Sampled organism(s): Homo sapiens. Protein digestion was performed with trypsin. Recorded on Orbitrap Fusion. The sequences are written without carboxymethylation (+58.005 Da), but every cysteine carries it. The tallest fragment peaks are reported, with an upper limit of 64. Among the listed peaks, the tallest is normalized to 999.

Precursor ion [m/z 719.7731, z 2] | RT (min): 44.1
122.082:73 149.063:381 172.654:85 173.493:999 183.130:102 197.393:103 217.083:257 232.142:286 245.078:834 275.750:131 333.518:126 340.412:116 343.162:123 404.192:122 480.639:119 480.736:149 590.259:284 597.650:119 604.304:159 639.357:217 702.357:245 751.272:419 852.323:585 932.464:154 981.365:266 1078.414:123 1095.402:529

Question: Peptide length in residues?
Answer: Residue count: 13.

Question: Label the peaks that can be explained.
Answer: 232.14: y2 +GR | 404.19: y4 +GD | 590.26: y6 +GE | 751.27: y7 +C | 852.32: y8 +T | 981.37: y9 +E | 1095.40: y10 +N | 245.08: b2 +DE | 217.08: a2 | 343.16: internal EVN

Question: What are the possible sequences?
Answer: DEVNETCGEGDGR 99%

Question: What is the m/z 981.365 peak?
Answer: The peak at m/z 981.365 is assigned to y9, which represents the last 9 residues (ETCGEGDGR), charge 1+.

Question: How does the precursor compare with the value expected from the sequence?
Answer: The deviation from the calculated m/z of 719.7730 is +0.2 ppm.